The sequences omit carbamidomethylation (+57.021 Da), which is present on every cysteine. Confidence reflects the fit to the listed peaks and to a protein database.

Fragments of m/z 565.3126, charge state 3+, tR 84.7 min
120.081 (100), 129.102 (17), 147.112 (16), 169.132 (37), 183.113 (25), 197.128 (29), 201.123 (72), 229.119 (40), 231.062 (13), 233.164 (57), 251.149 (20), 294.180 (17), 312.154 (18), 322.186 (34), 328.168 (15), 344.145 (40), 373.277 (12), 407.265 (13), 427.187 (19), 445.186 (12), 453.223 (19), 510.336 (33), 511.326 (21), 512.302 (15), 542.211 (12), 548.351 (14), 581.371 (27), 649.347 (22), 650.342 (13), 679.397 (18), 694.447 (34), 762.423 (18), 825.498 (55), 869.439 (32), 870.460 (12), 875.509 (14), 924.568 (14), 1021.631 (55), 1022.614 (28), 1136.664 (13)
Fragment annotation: 147.112 (y1 +K); 373.277 (y3 +LL); 510.336 (y4 +H); 581.371 (y5 +A); 825.498 (y7 +ML); 924.568 (y8 +V); 1021.631 (y9 +P); 1136.664 (y10 +D); 229.119 (b2 +IN(+0.98)); 344.145 (b3 +D); 869.439 (b8); 129.102 (y1-H2O); 201.123 (a2); 312.154 (internal DPV); 322.186 (internal LAH); 328.168 (internal PVM); 649.347 (internal PVMLAH)
Top candidate: IN(+0.98)DLTDPVMLAHLLK
Chance of being right: 0.95
Calculated monoisotopic mass: 1692.9120 Da
Precursor mass error: +2.3 ppm
Explained intensity: 48%
Backbone bonds with an ion: 10 of 14
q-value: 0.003
Organism: Streptococcus pneumoniae
Precursor neutral mass: 1692.916 Da

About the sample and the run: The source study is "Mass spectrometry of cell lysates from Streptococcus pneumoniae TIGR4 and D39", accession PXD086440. Organisms in this study: Streptococcus pneumoniae TIGR4 and Streptococcus pneumoniae D39. Cell lysates of Streptococcus pneumoniae strains TIGR4, a TIGR4 prp deletion mutant and D39 were fractionated by size-exclusion chromatography to identify an unknown protease. Protein bands from SDS-PAGE of the collected fractions were excised and identified by LC-MS/MS. The sample: strain: D39; genotype: wild type; material: cell lysate; extract: size-exclusion fractions 4-5, >10 kDa, SDS-PAGE band. The sample was digested using trypsin. The instrument used was Q Exactive HF.